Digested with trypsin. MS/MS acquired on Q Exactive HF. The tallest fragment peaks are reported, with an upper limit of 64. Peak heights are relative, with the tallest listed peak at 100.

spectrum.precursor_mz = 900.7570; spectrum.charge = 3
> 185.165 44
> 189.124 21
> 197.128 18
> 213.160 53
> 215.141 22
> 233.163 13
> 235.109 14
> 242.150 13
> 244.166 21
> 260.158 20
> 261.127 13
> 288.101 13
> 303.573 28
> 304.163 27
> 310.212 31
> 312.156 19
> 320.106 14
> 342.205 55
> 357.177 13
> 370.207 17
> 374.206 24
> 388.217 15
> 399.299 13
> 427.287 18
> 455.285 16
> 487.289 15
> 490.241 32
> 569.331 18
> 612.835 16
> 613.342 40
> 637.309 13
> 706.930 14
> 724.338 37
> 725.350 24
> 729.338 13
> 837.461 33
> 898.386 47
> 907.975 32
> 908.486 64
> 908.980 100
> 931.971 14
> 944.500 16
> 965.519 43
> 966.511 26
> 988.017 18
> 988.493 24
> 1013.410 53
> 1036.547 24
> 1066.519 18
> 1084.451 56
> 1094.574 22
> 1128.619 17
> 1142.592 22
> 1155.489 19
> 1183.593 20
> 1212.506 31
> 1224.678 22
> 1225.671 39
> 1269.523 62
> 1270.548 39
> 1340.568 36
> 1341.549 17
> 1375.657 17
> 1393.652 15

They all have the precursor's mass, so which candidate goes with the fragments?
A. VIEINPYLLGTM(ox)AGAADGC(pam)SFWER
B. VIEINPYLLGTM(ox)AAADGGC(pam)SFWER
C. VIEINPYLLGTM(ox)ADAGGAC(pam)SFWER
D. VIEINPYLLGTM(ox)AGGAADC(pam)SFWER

The peptide is VIEINPYLLGTM(ox)AGGAADC(pam)SFWER (D). Matched b and y ions per candidate: 12 for A, 11 for B, 11 for C and 15 for D.

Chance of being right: 0.90
Matched peaks:
m/z 185.165: a2
m/z 213.160: b2
m/z 304.163: y2
m/z 342.205: b3
m/z 357.177: internal EIN
m/z 374.206: internal PYL
m/z 455.285: b4
m/z 487.289: internal PYLL
m/z 490.241: y3
m/z 569.331: b5
m/z 637.309: y4
m/z 724.338: y5
m/z 898.386: y6
m/z 1013.410: y7
m/z 1084.451: y8
m/z 1155.489: y9
m/z 1212.506: y10
m/z 1269.523: y11
m/z 1340.568: y12